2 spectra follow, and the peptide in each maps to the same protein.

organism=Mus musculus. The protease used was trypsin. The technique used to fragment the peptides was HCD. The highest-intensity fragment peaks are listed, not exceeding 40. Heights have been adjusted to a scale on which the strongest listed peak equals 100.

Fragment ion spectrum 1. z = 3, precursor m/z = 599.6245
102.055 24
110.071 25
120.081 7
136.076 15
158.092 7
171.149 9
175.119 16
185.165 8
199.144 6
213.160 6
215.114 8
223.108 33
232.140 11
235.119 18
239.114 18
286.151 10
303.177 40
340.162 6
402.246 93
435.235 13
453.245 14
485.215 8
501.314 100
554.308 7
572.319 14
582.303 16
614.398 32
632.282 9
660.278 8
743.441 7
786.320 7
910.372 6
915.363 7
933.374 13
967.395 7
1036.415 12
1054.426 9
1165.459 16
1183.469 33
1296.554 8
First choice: SYPHFYDGSEIVVAGR (prob. 0.99)
Peak identities: 175.119 = y(1) | 232.140 = y(2) | 303.177 = y(3) | 402.246 = y(4) | 501.314 = y(5) | 614.398 = y(6) | 743.441 = y(7) | 485.215 = b(4) | 632.282 = b(5) | 910.372 = b(7) | 967.395 = b(8) | 1054.426 = b(9) | 1183.469 = b(10) | 1296.554 = b(11) | 158.092 = y(1)-NH3 | 215.114 = y(2)-NH3 | 286.151 = y(3)-NH3 | 1036.415 = b(9)-H2O | 1165.459 = b(10)-H2O | 223.108 = a(2) | 171.149 = int VV-CO | 185.165 = int IV-CO | 199.144 = int VV | 213.160 = int IV | 235.119 = int PH | 660.278 = int PHFYD | 102.055 = immonium E | 110.071 = immonium H | 120.081 = immonium F | 136.076 = immonium Y

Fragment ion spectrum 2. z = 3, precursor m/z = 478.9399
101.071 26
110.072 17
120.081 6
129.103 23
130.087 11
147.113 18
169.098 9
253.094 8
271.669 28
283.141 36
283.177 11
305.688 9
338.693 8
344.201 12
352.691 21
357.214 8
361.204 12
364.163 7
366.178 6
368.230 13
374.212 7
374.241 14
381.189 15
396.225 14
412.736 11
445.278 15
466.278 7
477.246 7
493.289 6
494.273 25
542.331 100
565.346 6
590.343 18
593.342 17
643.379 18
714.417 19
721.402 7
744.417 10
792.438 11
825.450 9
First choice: KDHLVQATPANLK (prob. 0.99)
Peak identities: 147.113 = y(1) | 374.241 = y(3) | 445.278 = y(4) | 542.331 = y(5) | 271.669 = y(5)^2 | 643.379 = y(6) | 714.417 = y(7) | 381.189 = b(3) | 494.273 = b(4) | 593.342 = b(5) | 721.402 = b(6) | 361.204 = b(6)^2 | 792.438 = b(7) | 129.103 = y(1)-H2O | 130.087 = y(1)-NH3 | 357.214 = y(3)-NH3 | 825.450 = y(8)-NH3 | 412.736 = y(8)-H2O^2 | 364.163 = b(3)-NH3 | 477.246 = b(4)-NH3 | 352.691 = b(6)-NH3^2 | 466.278 = a(4) | 565.346 = a(5) | 169.098 = int PA | 253.094 = int DH | 283.141 = int PAN | 366.178 = int DHL | 396.225 = int PANL | 101.071 = immonium Q | 110.072 = immonium H

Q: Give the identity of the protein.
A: Inter-alpha-trypsin inhibitor heavy chain H3 (Itih3, Q61704).

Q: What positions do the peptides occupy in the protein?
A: KDHLVQATPANLK (333-345), SYPHFYDGSEIVVAGR (491-506).

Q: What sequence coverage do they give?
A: 29 of 889 residues, which is 3%.